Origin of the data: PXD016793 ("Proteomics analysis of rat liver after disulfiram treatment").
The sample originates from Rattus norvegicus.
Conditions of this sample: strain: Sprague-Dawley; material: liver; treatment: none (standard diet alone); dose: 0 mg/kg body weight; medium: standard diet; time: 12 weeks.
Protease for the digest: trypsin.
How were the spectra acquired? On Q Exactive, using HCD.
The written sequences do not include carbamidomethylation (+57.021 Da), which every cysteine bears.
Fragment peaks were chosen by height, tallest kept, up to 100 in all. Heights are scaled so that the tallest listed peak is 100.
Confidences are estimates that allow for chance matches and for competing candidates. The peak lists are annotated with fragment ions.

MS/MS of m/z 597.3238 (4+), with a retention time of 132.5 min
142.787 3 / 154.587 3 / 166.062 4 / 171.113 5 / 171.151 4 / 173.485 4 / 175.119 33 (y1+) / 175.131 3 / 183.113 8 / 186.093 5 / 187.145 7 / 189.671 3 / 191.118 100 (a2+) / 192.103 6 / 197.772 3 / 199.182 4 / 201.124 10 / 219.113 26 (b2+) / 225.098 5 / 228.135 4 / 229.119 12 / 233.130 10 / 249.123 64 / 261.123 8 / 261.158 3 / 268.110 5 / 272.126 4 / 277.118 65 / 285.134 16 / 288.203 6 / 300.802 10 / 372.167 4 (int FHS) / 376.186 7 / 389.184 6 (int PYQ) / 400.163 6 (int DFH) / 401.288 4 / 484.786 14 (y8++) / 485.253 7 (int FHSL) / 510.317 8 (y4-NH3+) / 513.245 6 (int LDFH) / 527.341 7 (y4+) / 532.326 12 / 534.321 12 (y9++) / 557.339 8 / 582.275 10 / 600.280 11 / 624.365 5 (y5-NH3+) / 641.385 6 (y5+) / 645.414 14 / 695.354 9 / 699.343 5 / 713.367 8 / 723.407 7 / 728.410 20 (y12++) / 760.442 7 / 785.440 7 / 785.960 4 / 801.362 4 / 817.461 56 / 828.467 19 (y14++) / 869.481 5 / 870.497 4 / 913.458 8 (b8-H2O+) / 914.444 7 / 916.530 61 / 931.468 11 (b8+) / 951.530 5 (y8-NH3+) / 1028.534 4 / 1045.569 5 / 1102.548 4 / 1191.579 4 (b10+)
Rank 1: AFLDFHSLPYQVVEVNPVRR - high
Calculated mass: 2385.2593 Da
Error: +2.8 ppm
Share of listed intensity explained: 36%
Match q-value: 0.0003
Species: Rattus norvegicus
Neutral mass: 2385.266 Da
Stretches of unproven order: A1-F2, L3-H6, S7-L8, P9-Y10, V13-V15, P17-R19
Likely also present: FEVGDIMLIR, 2+, precursor 596.82. Ions: b2+ 277.118, y2+ 288.203, b3+ 376.186, y3+ 401.288, y4+ 532.326, y5+ 645.414, y6+ 760.442, y7+ 817.461, y8+ 916.530, y9+ 1045.569